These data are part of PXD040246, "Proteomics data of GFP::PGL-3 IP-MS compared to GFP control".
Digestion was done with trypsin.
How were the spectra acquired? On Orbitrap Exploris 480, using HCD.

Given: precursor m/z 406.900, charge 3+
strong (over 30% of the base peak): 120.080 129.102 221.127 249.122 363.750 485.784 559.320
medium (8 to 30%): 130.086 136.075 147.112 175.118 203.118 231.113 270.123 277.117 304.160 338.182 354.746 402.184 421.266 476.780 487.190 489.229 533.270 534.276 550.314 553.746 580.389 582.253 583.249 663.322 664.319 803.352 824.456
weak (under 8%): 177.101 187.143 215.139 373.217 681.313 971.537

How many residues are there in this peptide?
10 residues long.

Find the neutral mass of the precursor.
It is 1217.678 Da, since (m/z − 1.00728) × 3 gives that value.

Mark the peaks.
120.080: imm(F)
221.127: a(2)
559.320: y(9)++
485.784: y(8)++
129.102: y(1)-H2O
363.750: y(6)++
249.122: b(2)
147.112: y(1)
476.780: y(8)-H2O++
130.086: y(1)-NH3
277.117: int(FE)
550.314: y(9)-H2O++
421.266: y(7)++
231.113: b(2)-H2O
373.217: y(9)+++

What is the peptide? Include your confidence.
1. TFEDVRKPVK (confident, 99%)